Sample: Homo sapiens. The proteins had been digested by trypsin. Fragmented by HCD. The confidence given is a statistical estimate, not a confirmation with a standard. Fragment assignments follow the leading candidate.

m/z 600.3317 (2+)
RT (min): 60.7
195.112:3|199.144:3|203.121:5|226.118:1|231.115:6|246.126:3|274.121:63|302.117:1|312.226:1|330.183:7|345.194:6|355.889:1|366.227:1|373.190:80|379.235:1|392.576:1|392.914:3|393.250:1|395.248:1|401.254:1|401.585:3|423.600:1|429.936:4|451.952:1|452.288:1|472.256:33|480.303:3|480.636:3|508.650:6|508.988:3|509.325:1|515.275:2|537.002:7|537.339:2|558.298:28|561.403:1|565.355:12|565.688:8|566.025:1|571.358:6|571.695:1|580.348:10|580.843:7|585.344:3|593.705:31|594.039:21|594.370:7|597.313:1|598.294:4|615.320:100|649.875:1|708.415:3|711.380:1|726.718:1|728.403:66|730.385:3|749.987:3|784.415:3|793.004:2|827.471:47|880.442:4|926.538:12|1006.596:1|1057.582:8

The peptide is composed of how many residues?
Residues: 11.

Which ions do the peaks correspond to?
y5+ at 558.298, y6+ at 615.320, y7+ at 728.403, y8+ at 827.471, y9+ at 926.538, y10+ at 1057.582, b2+ at 274.121, b3+ at 373.190, b4+ at 472.256, b5+ at 585.344, y6-H2O+ at 597.313, y6-NH3+ at 598.294, y7-NH3+ at 711.380, a2+ at 246.126, a3+ at 345.194, int VV at 199.144, int MV-CO at 203.121, int PQ at 226.118, int MV at 231.115, int VVL at 312.226, int MVV at 330.183

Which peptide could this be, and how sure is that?
[+43.0058]-VMVVLGPQTGR
Confidence: very high, 99%
Not ruled out: none in contention

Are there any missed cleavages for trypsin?
It has none.

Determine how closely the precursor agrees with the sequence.
m/z (calc) = 600.3319; error = -0.3 ppm.

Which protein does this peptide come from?
G-patch domain and KOW motifs-containing protein (GPKOW, Q92917), residues 422 to 432.

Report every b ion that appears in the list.
b2, b3, b4 and b5.